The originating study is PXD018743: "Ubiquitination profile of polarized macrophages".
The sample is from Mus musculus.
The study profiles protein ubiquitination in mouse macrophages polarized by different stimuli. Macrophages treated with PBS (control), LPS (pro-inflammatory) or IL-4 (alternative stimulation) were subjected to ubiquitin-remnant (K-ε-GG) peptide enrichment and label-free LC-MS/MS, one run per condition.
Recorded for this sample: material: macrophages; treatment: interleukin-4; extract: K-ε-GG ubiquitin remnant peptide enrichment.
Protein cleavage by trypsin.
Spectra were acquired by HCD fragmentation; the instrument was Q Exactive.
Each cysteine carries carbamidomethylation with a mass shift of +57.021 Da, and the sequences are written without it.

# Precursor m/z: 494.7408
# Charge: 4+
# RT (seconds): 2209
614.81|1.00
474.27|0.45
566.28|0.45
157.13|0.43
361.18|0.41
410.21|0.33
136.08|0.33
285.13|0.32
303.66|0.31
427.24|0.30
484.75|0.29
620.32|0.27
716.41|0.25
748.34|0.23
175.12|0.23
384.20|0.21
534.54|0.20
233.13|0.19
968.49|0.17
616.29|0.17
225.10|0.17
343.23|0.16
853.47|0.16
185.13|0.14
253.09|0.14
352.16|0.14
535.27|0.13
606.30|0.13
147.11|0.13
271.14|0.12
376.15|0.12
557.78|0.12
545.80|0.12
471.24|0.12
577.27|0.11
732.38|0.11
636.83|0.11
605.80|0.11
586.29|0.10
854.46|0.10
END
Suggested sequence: VFHSYNPYDHK[GG]IGER
Certainty: secure
Runners-up: none
Formula: C89H126N26O26
Calculated mass: 1974.9337 Da
Precursor mass error: +0.2 ppm
Share of listed intensity explained: 67%
Bond coverage: 11 of 14
Protein's organism: Mus musculus
Neutral mass: 1974.934 Da
Order not shown by the fragments: V1-F2, Y5-N6, G13-E14
Peaks accounted for:
175.12,y1
361.18,y3
474.27,y4
716.41,y5
427.24,y6²⁺
968.49,y7
484.75,y7²⁺
566.28,y8²⁺
614.81,y9²⁺
410.21,y9³⁺
577.27,y13³⁺
384.20,b3
471.24,b4
748.34,b6
605.80,y9-H2O²⁺
606.30,y9-NH3²⁺
616.29,b5-H2O
225.10,internal HS
253.09,internal DH
285.13,internal FH
376.15,internal PYD
136.08,imm(Y)